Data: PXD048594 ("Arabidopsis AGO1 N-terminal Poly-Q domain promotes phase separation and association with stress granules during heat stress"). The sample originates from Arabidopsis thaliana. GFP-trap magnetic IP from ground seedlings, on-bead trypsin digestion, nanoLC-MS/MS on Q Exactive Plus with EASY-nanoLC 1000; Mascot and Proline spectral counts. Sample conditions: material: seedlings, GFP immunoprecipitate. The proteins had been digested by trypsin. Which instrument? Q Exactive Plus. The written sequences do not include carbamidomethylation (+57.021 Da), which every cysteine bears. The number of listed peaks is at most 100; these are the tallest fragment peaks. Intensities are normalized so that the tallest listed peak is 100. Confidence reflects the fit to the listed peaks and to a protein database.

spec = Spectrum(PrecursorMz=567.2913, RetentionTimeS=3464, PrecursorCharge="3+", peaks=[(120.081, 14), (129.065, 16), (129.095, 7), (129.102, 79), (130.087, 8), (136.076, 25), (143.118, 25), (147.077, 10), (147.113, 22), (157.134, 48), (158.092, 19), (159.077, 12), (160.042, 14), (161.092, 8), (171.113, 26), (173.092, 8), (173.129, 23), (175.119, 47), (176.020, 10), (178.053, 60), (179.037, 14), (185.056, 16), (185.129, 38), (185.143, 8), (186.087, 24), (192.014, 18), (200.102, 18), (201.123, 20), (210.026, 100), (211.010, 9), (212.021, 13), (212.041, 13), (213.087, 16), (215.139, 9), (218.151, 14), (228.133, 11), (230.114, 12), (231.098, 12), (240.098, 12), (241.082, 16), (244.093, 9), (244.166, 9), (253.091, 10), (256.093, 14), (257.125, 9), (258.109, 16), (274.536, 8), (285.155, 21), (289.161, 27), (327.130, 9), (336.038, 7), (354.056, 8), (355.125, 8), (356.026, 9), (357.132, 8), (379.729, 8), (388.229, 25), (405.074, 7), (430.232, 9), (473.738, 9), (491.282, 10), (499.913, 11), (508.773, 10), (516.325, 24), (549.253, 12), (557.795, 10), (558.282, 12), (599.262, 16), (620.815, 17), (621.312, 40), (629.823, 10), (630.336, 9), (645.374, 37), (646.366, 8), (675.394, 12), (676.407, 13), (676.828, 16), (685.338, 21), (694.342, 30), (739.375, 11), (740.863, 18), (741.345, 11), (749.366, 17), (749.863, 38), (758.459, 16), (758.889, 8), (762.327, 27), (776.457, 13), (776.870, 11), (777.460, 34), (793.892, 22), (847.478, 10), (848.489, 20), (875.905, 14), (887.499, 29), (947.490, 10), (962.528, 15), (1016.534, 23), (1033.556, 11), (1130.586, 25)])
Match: LAQEQNEEIEKVNR, probability 0.99
Theoretical neutral mass: 1698.8537 Da
Precursor error: -0.9 ppm
Backbone bonds with an ion: 13 of 13
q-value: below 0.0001
Precursor neutral mass: 1698.852 Da
Order taken from the database: none
Matched peaks: 157.134 -> a(2), 175.119 -> y(1), 621.312 -> y(10)-NH3^2, 749.863 -> y(12)-NH3^2, 185.129 -> b(2), 645.374 -> y(5), 694.342 -> y(11)^2, 887.499 -> y(7), 289.161 -> y(2), 388.229 -> y(3), 1130.586 -> y(9), 516.325 -> y(4), 1016.534 -> y(8), 793.892 -> y(13)^2, 685.338 -> y(11)-H2O^2, 158.092 -> y(1)-NH3, 749.366 -> y(12)-H2O^2, 620.815 -> y(10)-H2O^2, 758.459 -> y(6), 629.823 -> y(10)^2, 508.773 -> y(8)^2, 379.729 -> y(6)^2